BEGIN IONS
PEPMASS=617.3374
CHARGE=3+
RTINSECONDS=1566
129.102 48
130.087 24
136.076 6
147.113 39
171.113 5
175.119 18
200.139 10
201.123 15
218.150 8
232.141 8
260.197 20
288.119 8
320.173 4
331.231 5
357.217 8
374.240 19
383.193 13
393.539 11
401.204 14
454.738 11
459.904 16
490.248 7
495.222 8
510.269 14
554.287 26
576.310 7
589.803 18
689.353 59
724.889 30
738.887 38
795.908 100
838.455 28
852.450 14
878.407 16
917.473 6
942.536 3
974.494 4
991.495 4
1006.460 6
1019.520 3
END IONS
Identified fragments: 147.113 = y1 +K; 260.197 = y2 +I; 374.240 = y3 +N; 942.536 = y9; 454.738 = b9++; 554.287 = b11++ +AQ; 589.803 = b12++ +A; 689.353 = b14++ +QA; 738.887 = b15++ +V; 795.908 = b16++ +N; 852.450 = b17++ +I; 129.102 = y1-H2O; 130.087 = y1-NH3; 357.217 = y3-NH3; 838.455 = y17-H2O++; 171.113 = int. AV; 288.119 = int. TGE
Interpretation: RRPGGPTGEAQAQAVNIK
How sure: very likely, 90%
Elemental formula: C77H132N28O25 | Monoisotopic mass: 1848.9918 Da | Precursor mass error: -0.8 ppm | Matched intensity: 67% | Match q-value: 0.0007 | Precursor neutral mass: 1848.990 Da

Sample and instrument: The sample was taken from Mus musculus. Sample conditions: material: nuclear extract; extract: GFP-trap immunoprecipitate. The protease here was trypsin. Instrument and fragmentation method: Q Exactive HF-X, HCD.